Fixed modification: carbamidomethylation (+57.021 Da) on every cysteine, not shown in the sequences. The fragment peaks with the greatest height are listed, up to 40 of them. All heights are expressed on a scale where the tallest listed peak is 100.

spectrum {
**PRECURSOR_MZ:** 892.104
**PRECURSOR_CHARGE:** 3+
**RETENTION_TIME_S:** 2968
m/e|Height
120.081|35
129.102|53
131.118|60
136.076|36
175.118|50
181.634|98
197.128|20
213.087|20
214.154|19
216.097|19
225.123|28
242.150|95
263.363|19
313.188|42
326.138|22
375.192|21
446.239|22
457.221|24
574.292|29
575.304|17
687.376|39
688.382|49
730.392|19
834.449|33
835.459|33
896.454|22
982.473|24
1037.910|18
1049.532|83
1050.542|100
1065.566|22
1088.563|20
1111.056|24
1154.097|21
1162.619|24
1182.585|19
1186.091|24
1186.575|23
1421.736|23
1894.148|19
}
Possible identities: {"IQASSM[Oxidation]AFKQM[Oxidation]EQISQFLQAAER": "99%"}
Modifications: oxidation on M6 and oxidation on M11
Elemental formula: C114H184N32O38S2
Calculated mass: 2673.2891 Da
Matched intensity: 49%
Cleavages seen: 11 of 22
Source protein: Transgelin-2 (Tagln2, Q9WVA4)
Protein positions: 80-102
Precursor neutral mass: 2673.290 Da
Residues the ladder does not order: I1-Q2, S4-Q13, S15-Q16
Peaks accounted for: 1050.542 [y9 isotope], 242.150 [b2], 1049.532 [y9], 175.118 [y1], 313.188 [b3], 687.376 [y6], 120.081 [Imm-F], 835.459 [y7 isotope], 834.449 [y7], 574.292 [y5], 225.123 [b2-NH3], 1162.619 [y10], 1186.091 [b21^2], 446.239 [y4], 375.192 [y3], 214.154 [a2]

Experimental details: Species of origin: Mus musculus. Experimental condition: material: keratinocytes; genotype: Cre-inducible TurboID-MAP3K1 transgenic. Peptides were produced with trypsin as the protease. Instrument: Orbitrap Eclipse (fragmentation by HCD).